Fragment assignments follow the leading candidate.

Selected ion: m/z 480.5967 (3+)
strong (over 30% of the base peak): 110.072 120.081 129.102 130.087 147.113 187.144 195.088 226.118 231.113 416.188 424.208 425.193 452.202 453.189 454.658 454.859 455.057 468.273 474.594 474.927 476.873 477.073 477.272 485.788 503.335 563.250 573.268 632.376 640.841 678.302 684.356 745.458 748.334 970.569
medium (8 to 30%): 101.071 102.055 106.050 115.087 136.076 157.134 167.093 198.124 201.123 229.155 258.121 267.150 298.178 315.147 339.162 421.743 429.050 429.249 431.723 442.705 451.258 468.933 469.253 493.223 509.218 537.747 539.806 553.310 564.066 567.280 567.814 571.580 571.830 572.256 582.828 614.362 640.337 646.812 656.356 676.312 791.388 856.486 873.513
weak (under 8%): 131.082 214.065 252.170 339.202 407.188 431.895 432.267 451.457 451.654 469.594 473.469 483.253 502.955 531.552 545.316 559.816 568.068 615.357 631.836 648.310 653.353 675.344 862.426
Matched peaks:
101.071 → a1
102.055 → immonium E
110.072 → immonium H
120.081 → immonium F
129.102 → y1-H2O
130.087 → y1-NH3
147.113 → y1
167.093 → int(GH-CO)
195.088 → int(GH)
198.124 → int(PQ-CO)
226.118 → int(PQ)
229.155 → y2-NH3
252.170 → y4^2
258.121 → b2-H2O
315.147 → b3-H2O
339.162 → b6-H2O^2
339.202 → int(PQI)
452.202 → b4-H2O
453.189 → b4-NH3
474.594 → prec-H2O^3
474.927 → prec-NH3^3
477.272 → y8-NH3^2
485.788 → y8^2
503.335 → y4
545.316 → y9-H2O^2
582.828 → y10^2
614.362 → y5-H2O
632.376 → y5
656.356 → y11^2
678.302 → b6-NH3
745.458 → y6
791.388 → b7-NH3
856.486 → y7-NH3
873.513 → y7
970.569 → y8
Proposed peptide: QFGHPQIETRVK
Chance of being right: 99%
Formula: C64H102N20O18
Calculated mass: 1438.7681 Da
Error: +0.1 ppm
Explained intensity: 48%
Protein's organism: Mus musculus
Precursor neutral mass: 1438.768 Da
Stretches of unproven order: G3-H4, T9-V11

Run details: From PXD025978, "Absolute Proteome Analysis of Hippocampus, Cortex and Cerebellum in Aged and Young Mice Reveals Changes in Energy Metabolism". The sample was sourced from Mus musculus. Cleaved with trypsin. Note that the data were acquired on Q Exactive HF with HCD fragmentation.